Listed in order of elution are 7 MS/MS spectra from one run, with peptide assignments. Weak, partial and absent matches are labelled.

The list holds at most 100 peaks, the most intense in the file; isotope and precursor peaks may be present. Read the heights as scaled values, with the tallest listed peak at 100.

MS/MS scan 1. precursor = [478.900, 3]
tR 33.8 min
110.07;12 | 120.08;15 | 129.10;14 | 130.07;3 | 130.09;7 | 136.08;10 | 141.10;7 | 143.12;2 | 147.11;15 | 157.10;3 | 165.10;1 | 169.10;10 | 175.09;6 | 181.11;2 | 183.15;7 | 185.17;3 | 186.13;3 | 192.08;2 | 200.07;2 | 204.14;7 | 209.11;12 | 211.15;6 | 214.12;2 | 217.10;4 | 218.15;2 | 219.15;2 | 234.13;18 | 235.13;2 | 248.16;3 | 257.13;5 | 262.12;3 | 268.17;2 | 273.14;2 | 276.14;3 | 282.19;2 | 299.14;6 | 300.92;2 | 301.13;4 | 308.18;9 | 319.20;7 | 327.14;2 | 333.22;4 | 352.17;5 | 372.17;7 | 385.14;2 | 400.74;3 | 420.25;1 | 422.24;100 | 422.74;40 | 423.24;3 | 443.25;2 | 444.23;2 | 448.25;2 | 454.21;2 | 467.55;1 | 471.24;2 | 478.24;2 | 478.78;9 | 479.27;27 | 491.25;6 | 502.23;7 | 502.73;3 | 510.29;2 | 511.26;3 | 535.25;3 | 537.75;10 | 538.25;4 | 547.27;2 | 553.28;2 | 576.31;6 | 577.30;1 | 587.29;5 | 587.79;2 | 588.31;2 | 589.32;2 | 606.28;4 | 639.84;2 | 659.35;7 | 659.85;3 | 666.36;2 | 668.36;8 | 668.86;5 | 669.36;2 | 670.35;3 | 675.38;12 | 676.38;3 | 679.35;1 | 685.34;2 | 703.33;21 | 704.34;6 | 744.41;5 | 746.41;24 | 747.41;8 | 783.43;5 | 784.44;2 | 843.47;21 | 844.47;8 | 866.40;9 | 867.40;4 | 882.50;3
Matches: {"NFVAHYPN[Deamidated]GDTAK": "near certain, 99%"}
From protein: DUF1810 family protein (KII88_08590, A0AB35G1K8)
Matched peaks:
| m/z | ion |
|---|---|
| 110.07 | H immonium |
| 120.08 | F immonium |
| 129.10 | y1-18 |
| 130.09 | y1-17 |
| 136.08 | Y immonium |
| 147.11 | y1 |
| 209.11 | y4-17(2+) |
| 218.15 | y2 |
| 234.13 | a2 |
| 235.13 | a2 13C |
| 262.12 | b2 |
| 308.18 | internal VAH |
| 319.20 | y3 |
| 352.17 | y7(2+) |
| 372.17 | internal AHY |
| 385.14 | internal PN[Deamidated]GD |
| 471.24 | internal VAHY |
| 491.25 | y5 |
| 502.23 | y9(2+) |
| 502.73 | y9(2+) 13C |
| 537.75 | y10(2+) |
| 538.25 | y10(2+) 13C |
| 587.29 | y11(2+) |
| 587.79 | y11(2+) 13C |
| 606.28 | y6 |
| 703.33 | y7 |
| 704.34 | y7 13C |
| 866.40 | y8 |
| 867.40 | y8 13C |

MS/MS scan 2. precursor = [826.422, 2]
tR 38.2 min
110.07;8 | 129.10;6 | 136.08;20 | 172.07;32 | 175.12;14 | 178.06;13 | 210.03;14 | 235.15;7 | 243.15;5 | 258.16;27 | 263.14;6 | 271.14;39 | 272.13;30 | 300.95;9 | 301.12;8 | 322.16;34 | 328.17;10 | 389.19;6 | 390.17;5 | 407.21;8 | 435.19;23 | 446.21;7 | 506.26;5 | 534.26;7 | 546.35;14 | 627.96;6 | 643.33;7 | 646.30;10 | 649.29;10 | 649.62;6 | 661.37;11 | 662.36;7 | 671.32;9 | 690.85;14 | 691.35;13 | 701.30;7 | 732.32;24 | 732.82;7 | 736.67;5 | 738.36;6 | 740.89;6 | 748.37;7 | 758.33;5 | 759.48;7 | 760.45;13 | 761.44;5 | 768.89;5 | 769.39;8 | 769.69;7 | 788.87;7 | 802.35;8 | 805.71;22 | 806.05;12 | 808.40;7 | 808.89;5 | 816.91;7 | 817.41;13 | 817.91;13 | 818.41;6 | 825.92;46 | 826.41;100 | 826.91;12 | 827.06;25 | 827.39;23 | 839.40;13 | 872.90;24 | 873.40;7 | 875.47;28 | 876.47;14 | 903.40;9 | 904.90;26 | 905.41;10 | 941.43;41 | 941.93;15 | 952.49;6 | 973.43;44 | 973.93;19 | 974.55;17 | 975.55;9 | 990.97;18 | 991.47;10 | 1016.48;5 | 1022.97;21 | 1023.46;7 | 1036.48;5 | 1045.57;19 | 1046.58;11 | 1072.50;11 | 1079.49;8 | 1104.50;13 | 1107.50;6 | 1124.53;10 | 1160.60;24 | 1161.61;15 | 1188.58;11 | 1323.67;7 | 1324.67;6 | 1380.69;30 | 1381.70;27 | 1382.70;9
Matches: {"NGVGYDAVDVDAATKR picked at isotope +1": "near certain, 99%"}
Matched peaks:
| m/z | ion |
|---|---|
| 136.08 | Y immonium |
| 172.07 | b2 |
| 175.12 | y1 |
| 243.15 | a3 |
| 271.14 | b3 |
| 328.17 | b4 |
| 435.19 | internal VGYD |
| 546.35 | y5 |
| 661.37 | y6 |
| 690.85 | y13(2+) |
| 691.35 | y13(2+) 13C |
| 760.45 | y7 |
| 761.44 | y7 13C |
| 768.89 | y15(2+) |
| 769.39 | y15(2+) 13C |
| 816.91 | parent-18(2+) |
| 817.41 | parent-17(2+) |
| 817.91 | parent-17(2+) 13C |
| 818.41 | parent-17(2+) 13C2 |
| 825.92 | parent(2+) |
| 826.41 | parent(2+) 13C |
| 875.47 | y8 |
| 876.47 | y8 13C |
| 973.43 | b10-17 |
| 974.55 | y9 |
| 975.55 | y9 13C |
| 1045.57 | y10 |
| 1046.58 | y10 13C |
| 1160.60 | y11 |
| 1161.61 | y11 13C |
| 1323.67 | y12 |
| 1324.67 | y12 13C |
| 1380.69 | y13 |
| 1381.70 | y13 13C |
| 1382.70 | y13 13C2 |

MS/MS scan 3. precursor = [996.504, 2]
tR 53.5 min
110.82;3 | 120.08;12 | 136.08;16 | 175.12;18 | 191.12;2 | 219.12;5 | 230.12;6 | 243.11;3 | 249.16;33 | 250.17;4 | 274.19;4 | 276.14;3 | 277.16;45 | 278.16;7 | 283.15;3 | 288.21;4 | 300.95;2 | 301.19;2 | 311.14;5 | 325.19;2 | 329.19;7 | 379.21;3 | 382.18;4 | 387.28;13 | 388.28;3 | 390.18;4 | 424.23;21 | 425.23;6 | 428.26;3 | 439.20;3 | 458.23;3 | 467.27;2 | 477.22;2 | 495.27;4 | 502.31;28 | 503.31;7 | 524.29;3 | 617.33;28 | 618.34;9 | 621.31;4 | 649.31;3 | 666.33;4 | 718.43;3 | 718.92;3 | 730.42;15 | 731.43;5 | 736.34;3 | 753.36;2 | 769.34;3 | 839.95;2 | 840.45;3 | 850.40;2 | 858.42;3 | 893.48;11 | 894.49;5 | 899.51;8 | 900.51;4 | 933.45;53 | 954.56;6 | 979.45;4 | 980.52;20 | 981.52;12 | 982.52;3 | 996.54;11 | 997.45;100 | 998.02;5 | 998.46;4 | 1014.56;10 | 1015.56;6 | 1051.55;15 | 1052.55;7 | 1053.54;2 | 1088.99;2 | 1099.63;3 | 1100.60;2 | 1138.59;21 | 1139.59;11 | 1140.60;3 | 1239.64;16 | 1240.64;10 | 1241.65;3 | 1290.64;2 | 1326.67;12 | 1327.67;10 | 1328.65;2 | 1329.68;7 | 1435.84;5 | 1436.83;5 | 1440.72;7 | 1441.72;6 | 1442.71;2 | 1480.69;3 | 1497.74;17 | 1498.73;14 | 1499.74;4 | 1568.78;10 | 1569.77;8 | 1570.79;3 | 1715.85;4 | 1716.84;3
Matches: {"IYFAGNSTSASYLN[Deamidated]DLVR": "near certain, 99%"}
Matched peaks:
| m/z | ion |
|---|---|
| 120.08 | F immonium |
| 136.08 | Y immonium |
| 175.12 | y1 |
| 191.12 | internal FA-28 |
| 219.12 | internal FA |
| 243.11 | internal AGN |
| 249.16 | a2 |
| 250.17 | a2 13C |
| 274.19 | y2 |
| 276.14 | internal FAG |
| 277.16 | b2 |
| 278.16 | b2 13C |
| 283.15 | internal YF-28 |
| 311.14 | internal YF |
| 382.18 | internal YFA |
| 387.28 | y3 |
| 388.28 | y3 13C |
| 390.18 | internal FAGN |
| 424.23 | b3 |
| 425.23 | b3 13C |
| 439.20 | internal YFAG |
| 495.27 | b4 |
| 502.31 | y4 |
| 503.31 | y4 13C |
| 617.33 | y5 |
| 618.34 | y5 13C |
| 649.31 | b6-17 |
| 666.33 | b6 |
| 730.42 | y6 |
| 731.43 | y6 13C |
| 736.34 | b7-17 |
| 858.42 | y16(2+) |
| 893.48 | y7 |
| 894.49 | y7 13C |
| 980.52 | y8 |
| 981.52 | y8 13C |
| 1051.55 | y9 |
| 1052.55 | y9 13C |
| 1138.59 | y10 |
| 1139.59 | y10 13C |
| 1140.60 | y10 13C2 |
| 1239.64 | y11 |
| 1240.64 | y11 13C |
| 1241.65 | y11 13C2 |
| 1326.67 | y12 |
| 1327.67 | y12 13C |
| 1440.72 | y13 |
| 1441.72 | y13 13C |
| 1442.71 | y13 13C2 |
| 1497.74 | y14 |
| 1498.73 | y14 13C |
| 1499.74 | y14 13C2 |
| 1568.78 | y15 |
| 1569.77 | y15 13C |
| 1715.85 | y16 |

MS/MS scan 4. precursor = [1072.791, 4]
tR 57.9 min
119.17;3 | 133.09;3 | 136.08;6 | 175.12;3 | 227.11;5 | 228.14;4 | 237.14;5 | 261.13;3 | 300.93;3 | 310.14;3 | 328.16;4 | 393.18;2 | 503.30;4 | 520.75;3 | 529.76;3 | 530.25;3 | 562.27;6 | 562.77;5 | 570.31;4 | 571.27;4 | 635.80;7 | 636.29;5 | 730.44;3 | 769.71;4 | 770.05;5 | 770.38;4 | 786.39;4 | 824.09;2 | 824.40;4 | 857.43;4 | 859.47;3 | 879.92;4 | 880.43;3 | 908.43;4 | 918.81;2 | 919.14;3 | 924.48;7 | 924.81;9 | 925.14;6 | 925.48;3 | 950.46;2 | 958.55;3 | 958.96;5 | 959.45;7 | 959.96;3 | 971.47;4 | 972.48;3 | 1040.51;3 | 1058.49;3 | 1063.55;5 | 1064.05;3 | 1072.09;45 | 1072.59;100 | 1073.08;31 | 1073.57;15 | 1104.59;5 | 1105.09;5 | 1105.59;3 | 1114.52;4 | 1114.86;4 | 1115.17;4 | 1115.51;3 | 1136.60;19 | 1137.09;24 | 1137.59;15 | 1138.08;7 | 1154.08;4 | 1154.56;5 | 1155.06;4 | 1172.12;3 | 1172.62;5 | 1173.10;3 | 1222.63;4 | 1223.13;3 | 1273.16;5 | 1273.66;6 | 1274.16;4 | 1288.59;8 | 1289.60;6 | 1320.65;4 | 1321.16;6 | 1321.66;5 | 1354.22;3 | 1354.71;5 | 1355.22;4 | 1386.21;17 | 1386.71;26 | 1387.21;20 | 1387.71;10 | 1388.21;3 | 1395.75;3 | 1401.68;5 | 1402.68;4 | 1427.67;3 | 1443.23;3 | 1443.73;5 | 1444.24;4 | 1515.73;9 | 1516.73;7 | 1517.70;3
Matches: {"HVLGYTDANSTELNPETTAPIIDLM[Oxidation]KDQEDVENLGGTLR picked at isotope +2": "very likely, 85%"}
From protein: CTP synthase (pyrG, A0AB35G1U6)
Matched peaks:
| m/z | ion |
|---|---|
| 136.08 | Y immonium |
| 175.12 | y1 |
| 227.11 | internal PE |
| 228.14 | internal LN |
| 237.14 | b2 |
| 310.14 | internal PET-18 |
| 328.16 | internal PET |
| 503.30 | y5 |
| 520.75 | b10-18(2+) |
| 529.76 | b10(2+) |
| 530.25 | b10(2+) 13C |
| 570.31 | b5 |
| 571.27 | b11-18(2+) |
| 635.80 | b12-18(2+) |
| 636.29 | b12-18(2+) 13C |
| 730.44 | y7 |
| 786.39 | b7 |
| 857.43 | b8 |
| 859.47 | y8 |
| 924.48 | y25(3+) |
| 924.81 | y25(3+) 13C |
| 925.14 | y25(3+) 13C2 |
| 925.48 | y25(3+) 13C3 |
| 958.55 | y9 |
| 971.47 | b9 |
| 1040.51 | b10-18 |
| 1058.49 | b10 |
| 1104.59 | y20-64(2+) |
| 1105.09 | y20-64(2+) 13C |
| 1105.59 | y20-64(2+) 13C2 |
| 1136.60 | y20(2+) |
| 1137.09 | y20(2+) 13C |
| 1137.59 | y20(2+) 13C2 |
| 1172.12 | y21(2+) |
| 1222.63 | y22(2+) |
| 1223.13 | y22(2+) 13C |
| 1273.16 | y23(2+) |
| 1273.66 | y23(2+) 13C |
| 1274.16 | y23(2+) 13C2 |
| 1288.59 | b12 |
| 1289.60 | b12 13C |
| 1386.21 | y25(2+) |
| 1386.71 | y25(2+) 13C |
| 1387.21 | y25(2+) 13C2 |
| 1387.71 | y25(2+) 13C3 |
| 1401.68 | b13 |
| 1402.68 | b13 13C |
| 1443.23 | y26(2+) |
| 1443.73 | y26(2+) 13C |
| 1444.24 | y26(2+) 13C2 |
| 1515.73 | b14 |
| 1516.73 | b14 13C |

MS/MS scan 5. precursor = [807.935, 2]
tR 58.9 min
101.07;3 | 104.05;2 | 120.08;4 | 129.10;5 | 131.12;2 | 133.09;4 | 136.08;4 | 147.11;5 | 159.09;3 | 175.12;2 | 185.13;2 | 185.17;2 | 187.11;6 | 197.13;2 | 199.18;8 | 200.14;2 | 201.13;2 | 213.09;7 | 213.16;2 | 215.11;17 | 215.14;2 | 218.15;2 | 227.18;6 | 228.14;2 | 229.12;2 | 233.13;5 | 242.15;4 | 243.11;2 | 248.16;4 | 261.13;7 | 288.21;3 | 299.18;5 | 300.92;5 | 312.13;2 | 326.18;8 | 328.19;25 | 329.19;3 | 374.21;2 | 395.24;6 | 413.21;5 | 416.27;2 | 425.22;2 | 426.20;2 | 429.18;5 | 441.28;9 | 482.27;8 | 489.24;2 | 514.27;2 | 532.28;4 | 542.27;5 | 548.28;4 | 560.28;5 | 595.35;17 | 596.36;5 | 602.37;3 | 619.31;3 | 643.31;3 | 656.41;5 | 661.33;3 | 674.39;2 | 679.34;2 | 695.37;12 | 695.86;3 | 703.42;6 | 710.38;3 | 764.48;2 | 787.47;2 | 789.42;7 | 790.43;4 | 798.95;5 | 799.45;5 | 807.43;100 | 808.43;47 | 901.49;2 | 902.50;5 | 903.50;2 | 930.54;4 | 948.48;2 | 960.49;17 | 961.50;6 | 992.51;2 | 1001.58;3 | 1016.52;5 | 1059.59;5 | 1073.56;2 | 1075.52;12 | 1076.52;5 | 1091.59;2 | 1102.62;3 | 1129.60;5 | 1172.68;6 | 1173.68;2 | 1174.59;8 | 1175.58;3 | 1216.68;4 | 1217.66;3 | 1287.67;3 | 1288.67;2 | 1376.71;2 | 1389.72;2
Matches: {"DVLLVDPMLATGGS[Formyl]AK": "toss-up, 60%", "DVLLVDPMLAT[Formyl]GGSAK": "long shot, 25%"}
Matched peaks, assuming the first:
| m/z | ion |
|---|---|
| 104.05 | M immonium |
| 129.10 | y1-18 |
| 147.11 | y1 |
| 187.11 | a2 |
| 200.14 | y2-18 |
| 201.13 | y2-17 |
| 215.11 | b2 |
| 218.15 | y2 |
| 328.19 | b3 |
| 329.19 | b3 13C |
| 441.28 | b4 |
| 514.27 | internal PMLAT |
| 548.28 | y6 |
| 619.31 | y7 |
| 960.49 | y10 |
| 961.50 | y10 13C |
| 1075.52 | y11 |
| 1076.52 | y11 13C |
| 1174.59 | y12 |
| 1175.58 | y12 13C |
| 1287.67 | y13 |
| 1288.67 | y13 13C |

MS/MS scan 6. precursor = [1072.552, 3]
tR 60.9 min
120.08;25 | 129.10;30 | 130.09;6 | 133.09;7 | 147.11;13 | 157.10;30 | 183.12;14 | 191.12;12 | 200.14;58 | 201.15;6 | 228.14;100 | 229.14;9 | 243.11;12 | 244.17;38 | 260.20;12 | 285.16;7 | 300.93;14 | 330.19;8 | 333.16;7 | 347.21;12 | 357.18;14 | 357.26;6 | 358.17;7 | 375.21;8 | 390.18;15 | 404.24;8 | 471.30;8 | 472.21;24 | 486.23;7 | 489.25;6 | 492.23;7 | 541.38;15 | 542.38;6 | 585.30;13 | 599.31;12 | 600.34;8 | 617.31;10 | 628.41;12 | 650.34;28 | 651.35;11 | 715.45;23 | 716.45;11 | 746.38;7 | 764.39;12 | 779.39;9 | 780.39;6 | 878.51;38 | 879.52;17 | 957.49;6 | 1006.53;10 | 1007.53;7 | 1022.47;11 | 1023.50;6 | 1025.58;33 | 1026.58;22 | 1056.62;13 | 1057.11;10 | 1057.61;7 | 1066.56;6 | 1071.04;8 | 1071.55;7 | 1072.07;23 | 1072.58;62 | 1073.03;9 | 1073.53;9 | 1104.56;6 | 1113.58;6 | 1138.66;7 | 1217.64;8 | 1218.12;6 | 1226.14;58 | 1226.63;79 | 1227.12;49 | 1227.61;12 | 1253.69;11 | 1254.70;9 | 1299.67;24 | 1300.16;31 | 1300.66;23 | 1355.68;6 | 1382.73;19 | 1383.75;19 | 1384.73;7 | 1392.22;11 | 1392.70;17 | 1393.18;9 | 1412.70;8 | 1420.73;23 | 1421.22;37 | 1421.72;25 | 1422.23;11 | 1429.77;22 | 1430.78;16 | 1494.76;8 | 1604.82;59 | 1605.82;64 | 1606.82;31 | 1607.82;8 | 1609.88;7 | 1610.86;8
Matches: {"GVAFGGQFPNVEVMSHQPDEYVLLENIPK picked at isotope +1": "near certain, 99%"}
From protein: Dipeptidase PepV (pepV, A0AB35G0P2)
Matched peaks:
| m/z | ion |
|---|---|
| 120.08 | F immonium |
| 129.10 | a2 |
| 130.09 | y1-17 |
| 147.11 | y1 |
| 157.10 | b2 |
| 200.14 | a3 |
| 201.15 | a3 13C |
| 228.14 | b3 |
| 229.14 | b3 13C |
| 243.11 | internal GGQ |
| 244.17 | y2 |
| 333.16 | internal GQF |
| 347.21 | a4 |
| 357.18 | internal LEN |
| 357.26 | y3 |
| 375.21 | b4 |
| 390.18 | internal FGGQ |
| 471.30 | y4 |
| 489.25 | b6 |
| 599.31 | b7-18 |
| 600.34 | y5 |
| 617.31 | b7 |
| 746.38 | b8-18 |
| 764.39 | b8 |
| 1006.53 | y17(2+) |
| 1226.14 | y21(2+) |
| 1226.63 | y21(2+) 13C |
| 1227.12 | y21(2+) 13C2 |
| 1299.67 | y22(2+) |
| 1300.16 | y22(2+) 13C |
| 1300.66 | y22(2+) 13C2 |
| 1392.22 | y24(2+) |
| 1420.73 | y25(2+) |
| 1421.22 | y25(2+) 13C |
| 1421.72 | y25(2+) 13C2 |
| 1422.23 | y25(2+) 13C3 |
| 1429.77 | y12 |
| 1430.78 | y12 13C |
| 1607.82 | parent(2+) |

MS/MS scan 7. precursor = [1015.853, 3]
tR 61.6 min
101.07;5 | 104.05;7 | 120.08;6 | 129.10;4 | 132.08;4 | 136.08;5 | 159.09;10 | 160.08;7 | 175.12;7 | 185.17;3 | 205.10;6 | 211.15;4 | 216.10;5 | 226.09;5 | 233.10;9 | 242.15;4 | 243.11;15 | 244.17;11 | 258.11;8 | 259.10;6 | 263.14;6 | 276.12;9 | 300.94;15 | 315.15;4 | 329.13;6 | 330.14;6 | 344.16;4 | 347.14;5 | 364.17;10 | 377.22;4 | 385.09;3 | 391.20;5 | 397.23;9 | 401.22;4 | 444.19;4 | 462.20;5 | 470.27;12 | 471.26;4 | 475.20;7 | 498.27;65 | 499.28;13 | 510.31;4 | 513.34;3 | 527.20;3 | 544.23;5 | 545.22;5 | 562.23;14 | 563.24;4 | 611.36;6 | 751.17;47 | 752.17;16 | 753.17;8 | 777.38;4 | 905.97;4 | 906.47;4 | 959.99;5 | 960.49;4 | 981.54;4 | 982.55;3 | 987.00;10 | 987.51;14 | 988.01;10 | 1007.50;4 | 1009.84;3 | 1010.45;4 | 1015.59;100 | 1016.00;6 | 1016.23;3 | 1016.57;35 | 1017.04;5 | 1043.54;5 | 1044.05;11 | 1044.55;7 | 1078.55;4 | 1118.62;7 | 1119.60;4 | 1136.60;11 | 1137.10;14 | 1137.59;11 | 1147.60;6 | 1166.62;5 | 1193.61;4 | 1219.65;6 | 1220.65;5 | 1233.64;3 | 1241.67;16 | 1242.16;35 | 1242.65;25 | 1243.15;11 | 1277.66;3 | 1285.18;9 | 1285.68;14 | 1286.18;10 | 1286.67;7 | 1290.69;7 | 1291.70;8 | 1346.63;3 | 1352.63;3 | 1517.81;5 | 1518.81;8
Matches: {"MTNQSPIWIYYENIATHEQLLPPER picked at isotope +2": "near certain, 98%"}
Matched peaks:
| m/z | ion |
|---|---|
| 101.07 | Q immonium |
| 104.05 | M immonium |
| 136.08 | Y immonium |
| 159.09 | W immonium |
| 175.12 | y1 |
| 205.10 | a2 |
| 233.10 | b2 |
| 329.13 | b3-18 |
| 330.14 | internal NQS |
| 344.16 | internal TNQ |
| 347.14 | b3 |
| 397.23 | internal PIW |
| 401.22 | y3 |
| 475.20 | b4 |
| 498.27 | y4 |
| 499.28 | y4 13C |
| 510.31 | internal PIWI |
| 544.23 | b5-18 |
| 545.22 | b5-17 |
| 562.23 | b5 |
| 563.24 | b5 13C |
| 611.36 | y5 |
| 981.54 | y8 |
| 987.00 | y16(2+) |
| 987.51 | y16(2+) 13C |
| 988.01 | y16(2+) 13C2 |
| 1043.54 | y17(2+) |
| 1044.05 | y17(2+) 13C |
| 1044.55 | y17(2+) 13C2 |
| 1118.62 | y9 |
| 1136.60 | y18(2+) |
| 1137.10 | y18(2+) 13C |
| 1137.59 | y18(2+) 13C2 |
| 1219.65 | y10 |
| 1220.65 | y10 13C |
| 1241.67 | y20(2+) |
| 1285.18 | y21(2+) |
| 1285.68 | y21(2+) 13C |
| 1286.18 | y21(2+) 13C2 |
| 1286.67 | y21(2+) 13C3 |
| 1290.69 | y11 |
| 1291.70 | y11 13C |
| 1517.81 | y13 |
| 1518.81 | y13 13C |

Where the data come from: Sample details: material: bacterial cells; medium: meat simulation medium; time: exponential growth phase. Enzymatic digestion was performed using trypsin. Setup: Q Exactive HF-X, HCD.